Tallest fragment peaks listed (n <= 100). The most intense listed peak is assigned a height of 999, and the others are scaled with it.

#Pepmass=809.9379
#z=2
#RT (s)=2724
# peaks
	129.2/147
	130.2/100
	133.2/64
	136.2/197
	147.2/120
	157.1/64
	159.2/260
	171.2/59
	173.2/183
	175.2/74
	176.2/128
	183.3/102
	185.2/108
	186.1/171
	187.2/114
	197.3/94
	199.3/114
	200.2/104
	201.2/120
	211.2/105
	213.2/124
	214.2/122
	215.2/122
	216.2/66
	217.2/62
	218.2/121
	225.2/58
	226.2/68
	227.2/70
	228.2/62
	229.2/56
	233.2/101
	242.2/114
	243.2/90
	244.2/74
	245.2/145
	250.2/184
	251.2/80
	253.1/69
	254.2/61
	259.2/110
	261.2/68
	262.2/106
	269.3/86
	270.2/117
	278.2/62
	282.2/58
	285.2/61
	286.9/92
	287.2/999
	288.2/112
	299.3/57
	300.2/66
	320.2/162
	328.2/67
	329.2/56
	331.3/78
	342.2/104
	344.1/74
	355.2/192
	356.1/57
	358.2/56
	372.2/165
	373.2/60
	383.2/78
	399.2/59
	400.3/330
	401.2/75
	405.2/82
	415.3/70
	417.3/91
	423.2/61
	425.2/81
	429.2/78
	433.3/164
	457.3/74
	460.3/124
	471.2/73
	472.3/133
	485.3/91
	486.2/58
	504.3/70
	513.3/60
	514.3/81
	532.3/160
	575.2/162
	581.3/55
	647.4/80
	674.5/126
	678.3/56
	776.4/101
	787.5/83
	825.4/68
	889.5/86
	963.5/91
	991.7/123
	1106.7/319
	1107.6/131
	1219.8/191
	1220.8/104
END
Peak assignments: 147.2 -> y1 +K, 218.2 -> y2 +A, 331.3 -> y3 +I, 460.3 -> y4 +E, 575.2 -> y5 +D, 674.5 -> y6 +V, 787.5 -> y7 +I, 991.7 -> y9 +GF, 1106.7 -> y10 +N[Deamidated], 1219.8 -> y11 +I, 159.2 -> b2 +TG, 287.2 -> b3 +Q, 400.3 -> b4 +I, 513.3 -> b5 +I, 129.2 -> y1-H2O, 201.2 -> y2-NH3, 269.3 -> b3-H2O, 270.2 -> b3-NH3, 383.2 -> b4-NH3, 259.2 -> a3, 372.2 -> a4, 401.2 -> b4 13C, 1107.6 -> y10 13C, 1220.8 -> y11 13C
Suggested sequence: TGQIIN[Deamidated]GFIVDEIAK
Probability correct: 99%
Monoisotopic mass: 1617.8614 Da
Cleavages seen: 12 of 14
Protein: Presequence protease, mitochondrial (413657, A0A7M7H675)
Protein positions: 51-65
Residues whose order the peaks leave open: T1-G2, G7-F8

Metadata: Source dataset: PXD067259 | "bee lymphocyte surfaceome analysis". Taxonomy: Apis mellifera. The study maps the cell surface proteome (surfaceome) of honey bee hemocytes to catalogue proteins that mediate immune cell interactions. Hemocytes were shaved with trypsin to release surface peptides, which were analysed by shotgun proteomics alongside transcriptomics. Experimental condition: material: hemocytes; extract: cell-surface tryptic shaving peptides. Cleavage enzyme: trypsin. The spectra come from Orbitrap Exploris 240, and fragmentation was by HCD. Fragments were measured at unit resolution, so match them within 0.5 m/z.